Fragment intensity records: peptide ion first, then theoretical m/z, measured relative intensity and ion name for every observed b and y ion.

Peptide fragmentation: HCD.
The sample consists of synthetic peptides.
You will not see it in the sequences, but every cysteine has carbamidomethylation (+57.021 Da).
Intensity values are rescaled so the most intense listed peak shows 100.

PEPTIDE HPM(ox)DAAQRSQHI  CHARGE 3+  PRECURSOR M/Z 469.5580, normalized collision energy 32
picco 132.102: 38 (y1) / picco 235.119: 73 (b2)
picco 269.161: 64 (y2) / picco 455.746: 45 (y8^2)
picco 497.181: 21 (b4) / picco 513.260: 32 (y9^2)
picco 569.757: 100 (b10^2) / picco 635.304: 55 (y11^2)
picco 638.286: 41 (b11^2) / picco 768.411: 12 (y6)
picco 839.448: 18 (y7) / picco 910.485: 20 (y8)
picco 1025.512: 40 (y9)

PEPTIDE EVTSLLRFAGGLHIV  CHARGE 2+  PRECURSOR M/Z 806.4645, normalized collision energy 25
picco 229.118: 1 (b2) / picco 231.170: 2 (y2)
picco 368.229: 12 (y3) / picco 538.335: 1 (y5)
picco 595.356: 4 (y6) / picco 622.854: 2 (b12^2)
picco 666.393: 1 (y7) / picco 691.383: 100 (b13^2)
picco 692.409: 5 (y13^2) / picco 741.943: 3 (y14^2)
picco 747.925: 73 (b14^2) / picco 799.467: 2 (b7)
picco 813.462: 2 (y8) / picco 946.536: 2 (b8)
picco 969.563: 2 (y9) / picco 1017.573: 4 (b9)
picco 1074.594: 2 (b10) / picco 1082.647: 2 (y10)
picco 1131.616: 2 (b11) / picco 1244.700: 19 (b12)
picco 1381.759: 1 (b13)

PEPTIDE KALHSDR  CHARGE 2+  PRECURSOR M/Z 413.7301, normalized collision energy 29
picco 175.119: 48 (y1) / picco 200.139: 13 (b2)
picco 257.622: 41 (y4^2) / picco 313.223: 8 (b3)
picco 314.164: 37 (y5^2) / picco 349.683: 19 (y6^2)
picco 377.178: 45 (y3) / picco 450.282: 4 (b4)
picco 514.237: 89 (y4) / picco 627.321: 76 (y5)
picco 652.341: 8 (b6) / picco 698.358: 100 (y6)